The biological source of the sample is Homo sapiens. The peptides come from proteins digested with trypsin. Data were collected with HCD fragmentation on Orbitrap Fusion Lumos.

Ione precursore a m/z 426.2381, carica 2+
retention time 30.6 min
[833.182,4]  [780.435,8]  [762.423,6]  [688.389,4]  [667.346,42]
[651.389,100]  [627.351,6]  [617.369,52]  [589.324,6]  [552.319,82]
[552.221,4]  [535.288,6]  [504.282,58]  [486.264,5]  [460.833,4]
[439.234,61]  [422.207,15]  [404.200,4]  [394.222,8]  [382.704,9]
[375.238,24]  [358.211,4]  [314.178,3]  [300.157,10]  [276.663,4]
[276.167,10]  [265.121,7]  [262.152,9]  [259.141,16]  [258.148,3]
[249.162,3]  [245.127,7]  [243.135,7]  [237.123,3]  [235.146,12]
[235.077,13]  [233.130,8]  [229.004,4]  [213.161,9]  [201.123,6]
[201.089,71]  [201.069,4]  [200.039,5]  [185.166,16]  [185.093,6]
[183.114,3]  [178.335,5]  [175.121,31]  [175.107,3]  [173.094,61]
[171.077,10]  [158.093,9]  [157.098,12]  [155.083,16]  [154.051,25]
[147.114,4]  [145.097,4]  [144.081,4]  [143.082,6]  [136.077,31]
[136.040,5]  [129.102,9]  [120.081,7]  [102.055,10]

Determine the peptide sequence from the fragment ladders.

The precursor appears at m/z 426.2381 with charge 2+; its neutral mass is 850.462 Da.

y ladder (C-terminus first), start = water + proton (19.018):
y1 175.121: +156.103 = R
y2 276.167: +101.046 = T
y3 439.234: +163.067 = Y
y4 552.319: +113.085 = L/I
y5 651.389: +99.070 = V
y6 780.435: +129.046 = a gap consistent with E
Whole peptide (MH+) minus the last y ion: 71.03 = A

b ladder as read from the N-terminus, with a proton (1.007) as the base:
b2 201.089: +200.082 = a gap (could be A + E, in either order)
b3 300.157: +99.068 = V

Putting the steps together: A[129.046]VLYTR. This is not a full sequence. Any L could be I.

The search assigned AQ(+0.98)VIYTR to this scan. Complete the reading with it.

Q(+0.98) accounts for the 129.046 gap (calc. 129.043).
Peptide mass: 850.455 Da (calculated).

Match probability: 99%
Marked peaks:
* 136.077 = imm Y
* 158.093 = y1-NH3
* 173.094 = a2
* 175.121 = y1
* 185.166 = internal-VI-CO
* 201.089 = b2
* 213.161 = internal-VI
* 259.141 = y2-NH3
* 265.121 = internal-YT
* 276.167 = y2
* 276.663 = y4 2+
* 300.157 = b3
* 422.207 = y3-NH3
* 439.234 = y3
* 535.288 = y4-NH3
* 552.319 = y4
* 651.389 = y5
* 762.423 = y6-H2O
* 780.435 = y6